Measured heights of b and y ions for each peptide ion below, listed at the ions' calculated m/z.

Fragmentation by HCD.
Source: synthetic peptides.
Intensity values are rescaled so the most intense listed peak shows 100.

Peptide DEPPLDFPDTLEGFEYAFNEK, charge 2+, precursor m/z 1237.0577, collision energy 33
    147.1128/27 y1
    245.0768/65 b2
    276.1554/26 y2
    342.1296/28 b3
    390.1983/85 y3
    439.1823/23 b4
    537.2667/100 y4
    552.2664/11 b5
    608.3038/82 y5
    667.2933/11 b6
    771.3672/69 y6
    814.3618/54 b7
    900.4098/32 y7
    1047.4781/17 y8
    1104.4996/62 y9
    1115.0229/86 y19++
    1233.5422/47 y10
    1346.6263/15 y11
    1447.6740/29 y12
    1659.7537/100 y14
    1806.8221/29 y15

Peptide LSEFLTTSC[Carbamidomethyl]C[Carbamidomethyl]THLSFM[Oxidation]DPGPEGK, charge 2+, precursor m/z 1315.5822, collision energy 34
    147.1128/100 y1
    201.1234/72 b2
    204.1343/59 y2
    333.1768/48 y3

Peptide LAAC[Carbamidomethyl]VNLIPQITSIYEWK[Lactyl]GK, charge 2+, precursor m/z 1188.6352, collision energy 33
    147.1128/20 y1
    185.1284/25 b2
    204.1343/8 y2
    256.1656/16 b3
    404.2504/34 y3
    590.3297/49 y4
    719.3723/18 y5
    882.4356/52 y6
    995.5197/8 y7
    1082.5516/19 y8
    1183.5994/15 y9
    1521.7948/100 y12
    1634.8788/10 y13

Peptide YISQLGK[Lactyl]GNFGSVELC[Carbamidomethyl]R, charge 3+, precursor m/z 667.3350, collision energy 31
    175.1190/100 y1
    277.1547/52 b2
    364.1867/18 b3
    448.2337/16 y3
    460.2478/17 b8++
    492.2453/22 b4
    517.2693/6 b9++
    569.7691/3 y10++
    605.3293/37 b5
    669.8271/8 y11++
    754.8799/49 y13++
    818.9092/1 y14++
    820.3982/72 y7
    833.4278/15 b15++
    862.4669/12 b7
    919.4883/10 b8
    1033.5312/14 b9
    1081.5095/2 y9
    1395.6686/3 y12

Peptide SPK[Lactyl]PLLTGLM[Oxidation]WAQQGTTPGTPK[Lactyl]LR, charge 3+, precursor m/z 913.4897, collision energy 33
    175.1190/16 y1
    185.0921/8 b2
    293.1896/3 y4++
    298.1761/14 b5++
    385.2082/23 b3
    420.7505/11 y7++
    482.2609/2 b4
    490.2948/2 b9++
    563.8124/4 b10++
    585.3719/25 y4
    595.3450/6 b5
    686.4196/5 y5
    692.3707/2 b12++
    708.4291/9 b6
    743.4410/9 y6
    809.4767/2 b7
    840.4938/100 y7
    866.4982/7 b8
    941.5414/15 y8
    979.5823/11 b9
    1042.5891/11 y9
    1099.6106/42 y10
    1126.6177/16 b10
    1227.6692/14 y11
    1312.6970/5 b11
    1355.7278/8 y12
    1383.7341/4 b12
    1426.7649/4 y13

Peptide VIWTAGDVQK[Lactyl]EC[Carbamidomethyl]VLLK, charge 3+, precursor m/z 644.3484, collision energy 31
    147.1128/100 y1
    187.1441/6 y3++
    213.1598/38 b2
    260.1969/59 y2
    373.2809/27 y3
    399.2391/18 b3
    472.3493/8 y4
    500.2867/10 b4
    545.3022/5 y8++
    594.8365/2 y9++
    628.3453/5 b6
    632.3800/6 y5
    680.8607/14 y11++
    743.3723/28 b7
    842.4407/2 b8
    892.9662/2 b15++
    961.5387/3 y7
    970.4993/1 b9
    1170.6154/6 b10
    1303.6926/4 y10
    1532.7988/2 y13